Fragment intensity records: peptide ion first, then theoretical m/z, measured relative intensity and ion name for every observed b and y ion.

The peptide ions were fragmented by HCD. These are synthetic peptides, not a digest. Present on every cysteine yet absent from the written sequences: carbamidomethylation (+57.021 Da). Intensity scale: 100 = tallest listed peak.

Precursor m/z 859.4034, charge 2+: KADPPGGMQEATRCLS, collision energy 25
315.166	32	b3
702.324	100	y13²⁺
759.837	6	y14²⁺
806.882	6	b15²⁺
1403.641	12	y13

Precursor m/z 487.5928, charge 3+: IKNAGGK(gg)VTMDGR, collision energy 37
175.119	11	y1
232.140	74	y2
242.186	9	b2
347.167	24	y3
356.229	7	b3
392.227	2	b7²⁺
427.266	4	b4
460.735	3	y7²⁺
478.208	32	y4
517.756	2	y9²⁺
541.309	3	b6
553.275	5	y10²⁺
579.255	100	y5
674.344	3	y12²⁺
678.324	49	y6
783.447	5	b7
920.462	6	y7
977.483	5	y8
1034.505	11	y9
1105.542	6	y10
1219.585	3	y11

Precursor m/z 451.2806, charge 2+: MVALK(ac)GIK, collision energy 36
147.113	14	y1
231.116	24	b2
260.197	6	y2
302.153	7	b3
317.218	37	y3
487.324	44	y4
600.408	23	y5
671.445	100	y6
770.513	25	y7

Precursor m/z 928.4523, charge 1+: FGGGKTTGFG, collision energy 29
205.097	6	b2
223.108	3	y2
262.119	7	b3
280.129	3	y3
319.140	33	b4
381.177	2	y4
447.235	97	b5
482.225	4	y5
548.283	100	b6
610.320	16	y6
649.330	81	b7
667.341	12	y7
706.352	58	b8
724.362	20	y8
781.384	16	y9
853.420	85	b9

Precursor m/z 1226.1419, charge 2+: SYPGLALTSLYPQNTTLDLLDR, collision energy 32
175.119	12	y1
251.103	3	b2
290.146	3	y2
403.230	5	y3
405.177	1	b4
516.314	24	y4
518.261	5	b5
589.298	5	b6
631.341	8	y5
643.341	2	y11²⁺
702.382	4	b7
724.873	1	y12²⁺
744.425	3	y6
803.430	3	b8
845.473	5	y7
890.462	1	b9
946.520	4	y8
967.515	3	y17²⁺
1003.546	2	b10
1060.563	5	y9
1101.094	6	y20²⁺
1188.622	3	y10
1285.675	100	y11
1448.738	37	y12
1561.822	12	y13
1648.854	16	y14
1749.902	16	y15
1862.986	7	y16
1934.023	4	y17

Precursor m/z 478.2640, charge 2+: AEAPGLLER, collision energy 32
175.119	8	y1
201.087	79	b2
272.124	10	b3
304.162	3	y2
342.706	100	y6²⁺
378.224	9	y7²⁺
417.246	10	y3
530.330	6	y4
587.351	32	y5
684.404	73	y6
755.441	28	y7

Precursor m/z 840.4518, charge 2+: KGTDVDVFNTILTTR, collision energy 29
175.119	15	y1
377.214	20	y3
402.198	60	b4
490.298	17	y4
501.267	35	b5
616.294	58	b6
715.362	14	b7
818.473	48	y7
965.541	100	y8
1064.610	84	y9
1179.637	97	y10
1278.705	60	y11
1393.732	15	y12
1551.801	56	y14

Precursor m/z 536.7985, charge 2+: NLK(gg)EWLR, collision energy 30
175.119	27	y1
228.134	13	b2
288.203	16	y2
423.235	27	y5²⁺
470.272	21	b3
474.282	29	y3
479.777	58	y6²⁺
603.325	82	y4
845.463	100	y5
958.547	10	y6

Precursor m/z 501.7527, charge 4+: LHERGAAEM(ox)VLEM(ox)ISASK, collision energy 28
147.113	1	y1
234.145	5	y2
251.150	4	b2
305.182	3	y3
337.827	11	b9³⁺
368.198	1	b7²⁺
392.214	17	y4
432.720	22	b8²⁺
451.559	1	b12³⁺
505.298	11	y5
506.237	100	b9²⁺
542.273	6	y15³⁺
555.772	39	b10²⁺
612.314	8	b11²⁺
652.333	13	y6
676.835	9	b12²⁺
735.390	1	b7
750.353	1	b13²⁺
781.376	25	y7
864.432	3	b8
894.460	4	y8
1011.468	5	b9
1110.536	1	b10

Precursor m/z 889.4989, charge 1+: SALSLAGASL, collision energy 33
132.102	2	y1
159.076	41	b2
219.134	39	y2
272.160	100	b3
290.171	7	y3
347.193	7	y4
359.193	82	b4
418.230	16	y5
472.277	25	b5
531.314	7	y6
543.314	16	b6
600.335	20	b7
671.372	9	b8

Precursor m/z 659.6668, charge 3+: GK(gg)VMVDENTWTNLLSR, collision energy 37
175.119	24	y1
262.151	22	y2
300.167	18	b2
375.235	21	y3
399.235	15	b3
488.319	16	y4
530.276	13	b4
602.362	41	y5
629.344	10	b5
703.410	100	y6
889.489	47	y7
990.537	10	y8
1088.504	5	b9
1104.580	8	y9